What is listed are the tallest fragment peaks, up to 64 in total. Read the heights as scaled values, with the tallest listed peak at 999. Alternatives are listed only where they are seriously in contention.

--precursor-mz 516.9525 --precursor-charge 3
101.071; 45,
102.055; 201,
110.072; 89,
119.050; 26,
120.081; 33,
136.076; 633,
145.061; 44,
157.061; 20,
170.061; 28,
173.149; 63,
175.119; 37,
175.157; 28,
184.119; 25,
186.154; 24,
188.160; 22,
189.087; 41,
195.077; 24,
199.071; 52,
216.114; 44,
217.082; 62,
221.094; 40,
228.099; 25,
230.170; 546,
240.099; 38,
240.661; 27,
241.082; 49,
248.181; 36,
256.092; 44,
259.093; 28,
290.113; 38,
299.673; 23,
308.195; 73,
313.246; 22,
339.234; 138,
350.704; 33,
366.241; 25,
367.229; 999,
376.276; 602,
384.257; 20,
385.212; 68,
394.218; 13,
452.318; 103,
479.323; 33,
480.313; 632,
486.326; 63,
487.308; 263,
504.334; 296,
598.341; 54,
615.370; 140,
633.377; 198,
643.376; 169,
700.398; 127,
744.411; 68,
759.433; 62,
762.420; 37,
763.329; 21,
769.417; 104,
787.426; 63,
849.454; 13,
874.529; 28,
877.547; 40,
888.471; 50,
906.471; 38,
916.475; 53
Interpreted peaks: immonium Q (101.071), immonium E (102.055), immonium H (110.072), immonium Y (136.076), int(GS) (145.061), b1 2+ (184.119), int(SE-CO) (189.087), int(SE-H2O) (199.071), int(SE) (217.082), int(YG) (221.094), intact tag (230.170), b2 2+ (240.661), int(EE-H2O) (241.082), int(EE) (259.093), a1 (339.234), b4 2+ (350.704), b1 (367.229), y1 (376.276), b5-H2O 2+ (385.212), b5 2+ (394.218), a2 (452.318), b2 (480.313), y2-H2O (486.326), y2-NH3 (487.308), y2 (504.334), y3-H2O (615.370), y3 (633.377), b3 (643.376), b4 (700.398), y4-H2O (744.411), a5 (759.433), y4 (762.420), b5-H2O (769.417), b5 (787.426), y5 (849.454), y6-H2O (888.471), y6 (906.471), b6 (916.475)
Candidates: {"(tmt)-HLYGSEEQK(tmt)": 0.99}
Mods: a TMT 6/10/11-plex tag on the N-terminus and a TMT 6/10/11-plex tag on K9
Chemical formula: C63[13C]8H111N15[15N]2O21
Mass error: +0.5 ppm
Share of listed intensity explained: 88%
Observed mass: 1547.836 Da
Cleavage: one end was not made by the enzyme

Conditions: Species sampled: Homo sapiens. Experimental condition: material: lysate mix of HEK293, K-562, HepG2 cells and placenta; method: kinobeads pull-down, TMT labelled. Digestion enzyme: trypsin.